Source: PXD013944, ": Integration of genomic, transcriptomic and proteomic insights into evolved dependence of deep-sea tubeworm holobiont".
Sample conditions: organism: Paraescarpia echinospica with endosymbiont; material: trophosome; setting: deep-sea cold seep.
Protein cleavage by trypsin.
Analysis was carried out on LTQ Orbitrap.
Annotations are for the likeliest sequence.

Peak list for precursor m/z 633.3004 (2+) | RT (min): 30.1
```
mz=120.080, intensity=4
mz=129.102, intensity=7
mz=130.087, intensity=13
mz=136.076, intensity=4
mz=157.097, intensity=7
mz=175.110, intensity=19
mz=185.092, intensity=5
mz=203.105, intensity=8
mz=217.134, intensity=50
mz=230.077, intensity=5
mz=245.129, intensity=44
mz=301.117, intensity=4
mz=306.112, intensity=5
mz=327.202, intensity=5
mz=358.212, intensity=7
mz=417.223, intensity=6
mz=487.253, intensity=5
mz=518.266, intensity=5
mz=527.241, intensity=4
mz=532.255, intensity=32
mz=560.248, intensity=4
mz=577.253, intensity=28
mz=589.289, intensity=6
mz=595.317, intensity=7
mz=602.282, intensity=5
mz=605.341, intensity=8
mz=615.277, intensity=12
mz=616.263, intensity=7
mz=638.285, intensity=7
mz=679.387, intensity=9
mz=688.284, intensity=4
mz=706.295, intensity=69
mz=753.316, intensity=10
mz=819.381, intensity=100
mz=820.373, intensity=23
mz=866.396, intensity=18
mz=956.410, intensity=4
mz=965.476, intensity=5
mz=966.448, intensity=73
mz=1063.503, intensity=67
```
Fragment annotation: 417.223 is y4; 577.253 is y5; 706.295 is y6; 819.381 is y7; 966.448 is y8; 1063.503 is y9; 532.255 is y9^2; 203.105 is b2; 688.284 is y6-18; 185.092 is b2-18; 175.110 is a2; 217.134 is int PF-28; 245.129 is int PF; 358.212 is int PFI; 120.080 is imm. F
Best match: TTPFIEC(+57.02)NGAR [99%]
PTMs: carbamidomethylation on C7
Elemental formula: C53H84N16O18S
Intensity explained: 73%
Backbone bonds with an ion: 6 of 10
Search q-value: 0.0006
Measured neutral mass: 1264.586 Da